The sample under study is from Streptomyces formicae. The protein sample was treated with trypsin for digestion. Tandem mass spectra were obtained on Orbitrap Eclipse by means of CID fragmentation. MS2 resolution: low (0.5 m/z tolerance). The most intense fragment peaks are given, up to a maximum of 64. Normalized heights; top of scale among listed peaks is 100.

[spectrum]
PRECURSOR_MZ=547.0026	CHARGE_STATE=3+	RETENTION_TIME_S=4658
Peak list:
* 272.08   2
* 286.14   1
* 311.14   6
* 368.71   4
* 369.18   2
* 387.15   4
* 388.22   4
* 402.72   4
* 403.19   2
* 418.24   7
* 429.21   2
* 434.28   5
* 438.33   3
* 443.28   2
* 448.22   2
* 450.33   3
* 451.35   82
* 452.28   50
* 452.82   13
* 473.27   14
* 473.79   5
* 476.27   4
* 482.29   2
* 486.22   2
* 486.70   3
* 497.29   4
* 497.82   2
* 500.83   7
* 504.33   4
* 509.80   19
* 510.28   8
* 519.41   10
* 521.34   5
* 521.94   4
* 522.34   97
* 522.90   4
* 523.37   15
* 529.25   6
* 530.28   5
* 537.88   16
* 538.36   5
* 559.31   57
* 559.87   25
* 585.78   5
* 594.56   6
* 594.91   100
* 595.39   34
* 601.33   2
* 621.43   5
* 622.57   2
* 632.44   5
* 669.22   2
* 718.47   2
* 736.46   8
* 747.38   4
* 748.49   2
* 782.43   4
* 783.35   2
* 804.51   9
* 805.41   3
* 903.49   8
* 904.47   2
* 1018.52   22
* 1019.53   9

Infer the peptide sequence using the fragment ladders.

The precursor's neutral mass is 1637.986 Da, given m/z 547.0026 and charge 3+.

y series from the C-terminal end, starting value H2O + H+ (19.018):
y1 451.35: +432.33 = K(+304.21)
y2 522.34: +70.99 = A
y3 621.43: +99.09 = V
y4 736.46: +115.03 = D
What is left from the last y ion to MH+: 902.53 = a gap, not read here

b series, reading in from the N-terminus, initial value a proton (1.007):
b2 519.41: +518.40 = a gap that fits D + V, or L/I + T, after taking off the terminal +304.21 (order open)
b3 632.44: +113.03 = L/I
b4 747.38: +114.94 = D
b5 804.51: +57.13 = G
b6 903.49: +98.98 = V
b7 1018.52: +115.03 = D
Final b -> MH+ less water: 602.46 = a gap, not read here

So far the sequence reads (518.40 Da)LDGVDVAK(+304.21), with masses in place of the unread parts. Read L as L or I.

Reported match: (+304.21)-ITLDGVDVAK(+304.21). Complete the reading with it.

518.40 Da is (+304.21)-IT, whose residues add up to 518.339.
Whole peptide: calculated 1637.985 Da, measured 1637.986.

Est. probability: 99%
Assignments: {"y4 2+": 368.71, "b5 2+": 402.72, "y1-NH3": 434.28, "y1": 451.35, "b7-H2O 2+": 500.83, "b7 2+": 509.80, "b2": 519.41, "y2": 522.34, "b8 2+": 559.31, "b9 2+": 594.91, "y3": 621.43, "y3 M+1": 622.57, "b3": 632.44, "y4": 736.46, "b4": 747.38, "b4 M+1": 748.49, "b5": 804.51, "b5 M+1": 805.41, "b6": 903.49, "b6 M+1": 904.47, "b7": 1018.52, "b7 M+1": 1019.53}